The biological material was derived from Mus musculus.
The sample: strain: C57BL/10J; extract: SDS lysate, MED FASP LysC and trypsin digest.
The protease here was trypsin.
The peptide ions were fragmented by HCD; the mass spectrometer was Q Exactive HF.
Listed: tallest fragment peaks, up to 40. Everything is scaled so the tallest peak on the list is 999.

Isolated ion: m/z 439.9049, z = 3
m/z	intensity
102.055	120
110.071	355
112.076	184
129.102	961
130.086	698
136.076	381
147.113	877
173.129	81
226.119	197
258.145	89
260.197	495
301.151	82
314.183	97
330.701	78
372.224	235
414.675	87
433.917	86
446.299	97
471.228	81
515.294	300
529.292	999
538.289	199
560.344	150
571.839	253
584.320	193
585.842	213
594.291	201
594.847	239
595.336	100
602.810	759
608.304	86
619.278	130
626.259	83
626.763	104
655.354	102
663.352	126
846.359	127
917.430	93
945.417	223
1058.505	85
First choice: IERANACNSVIK, probability 0.99
Modified residues: none | Elemental formula: C54H96N18O18S | Calculated monoisotopic mass: 1316.6871 Da | Precursor error: +4.4 ppm | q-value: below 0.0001 | Protein: Sarcoplasmic/endoplasmic reticulum calcium ATPase 2 (Atp2a2, O55143) | Protein positions: 465-476 | Protein's organism: Mus musculus
Fragment ions:
102.055: immonium E
129.102: y1-H2O
130.086: y1-NH3
147.113: y1
260.197: y2
301.151: internal NSV
446.299: y4
538.289: y10++
560.344: y5
584.320: b5
594.291: y11-NH3++
602.810: y11++
655.354: b6
663.352: y6
1058.505: b10